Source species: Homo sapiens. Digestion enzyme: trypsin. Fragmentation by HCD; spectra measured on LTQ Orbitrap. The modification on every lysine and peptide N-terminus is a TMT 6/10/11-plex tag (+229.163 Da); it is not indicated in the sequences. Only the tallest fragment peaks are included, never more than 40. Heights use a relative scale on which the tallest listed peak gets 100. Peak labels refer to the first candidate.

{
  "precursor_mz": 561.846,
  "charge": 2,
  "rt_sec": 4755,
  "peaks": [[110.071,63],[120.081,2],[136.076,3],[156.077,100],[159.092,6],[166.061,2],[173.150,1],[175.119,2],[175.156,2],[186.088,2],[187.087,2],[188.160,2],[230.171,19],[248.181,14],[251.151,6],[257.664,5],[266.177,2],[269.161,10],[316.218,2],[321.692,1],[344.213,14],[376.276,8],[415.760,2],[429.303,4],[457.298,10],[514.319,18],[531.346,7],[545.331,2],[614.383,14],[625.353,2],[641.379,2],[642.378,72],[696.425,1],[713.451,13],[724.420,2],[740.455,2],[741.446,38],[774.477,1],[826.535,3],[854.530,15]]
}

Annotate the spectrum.
156.077 = y1 +H, 269.161 = y2 +L, 344.213 = b1 +N, 457.298 = b2 +L, 514.319 = b3 +G, 642.378 = b4 +Q, 741.446 = b5 +V, 854.530 = b6 +L, 251.151 = y2-H2O, 625.353 = b4-NH3, 724.420 = b5-NH3, 316.218 = a1, 429.303 = a2, 614.383 = a4, 713.451 = a5, 826.535 = a6, 186.088 = internal-GQ, 110.071 = imm. H, 230.171 = intact tag

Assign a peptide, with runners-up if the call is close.
#1 NLGQVLLH 99%

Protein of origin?
Protein SAAL1 (SAAL1, Q96ER3), residues 136 to 143.

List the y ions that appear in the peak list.
y1 and y2.